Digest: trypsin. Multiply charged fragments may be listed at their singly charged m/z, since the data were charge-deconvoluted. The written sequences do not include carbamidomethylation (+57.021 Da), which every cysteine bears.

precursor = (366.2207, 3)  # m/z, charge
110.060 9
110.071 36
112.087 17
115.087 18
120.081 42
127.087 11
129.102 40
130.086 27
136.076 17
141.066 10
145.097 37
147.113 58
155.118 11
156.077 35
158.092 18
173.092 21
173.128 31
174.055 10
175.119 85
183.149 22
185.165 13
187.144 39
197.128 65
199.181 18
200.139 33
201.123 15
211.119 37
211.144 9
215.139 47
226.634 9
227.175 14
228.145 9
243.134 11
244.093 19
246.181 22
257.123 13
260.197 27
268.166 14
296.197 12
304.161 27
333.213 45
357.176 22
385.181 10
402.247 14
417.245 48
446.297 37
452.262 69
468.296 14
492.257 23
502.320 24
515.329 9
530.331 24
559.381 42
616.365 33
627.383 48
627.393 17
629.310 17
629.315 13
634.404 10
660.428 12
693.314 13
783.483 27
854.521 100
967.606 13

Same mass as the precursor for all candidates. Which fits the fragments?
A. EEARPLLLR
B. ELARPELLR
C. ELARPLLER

C

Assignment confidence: firm, 99%
Peak identities: {"immonium R-NH3": 112.087, "y1-NH3+": 158.092, "y1+": 175.119, "a2+": 215.139, "b4-H2O++": 226.634, "b2+": 243.134, "y2+": 304.161, "y3+": 417.245, "b4-H2O+": 452.262, "y4+": 530.331, "y5+": 627.383, "y6+": 783.483, "y7+": 854.521, "y8+": 967.606}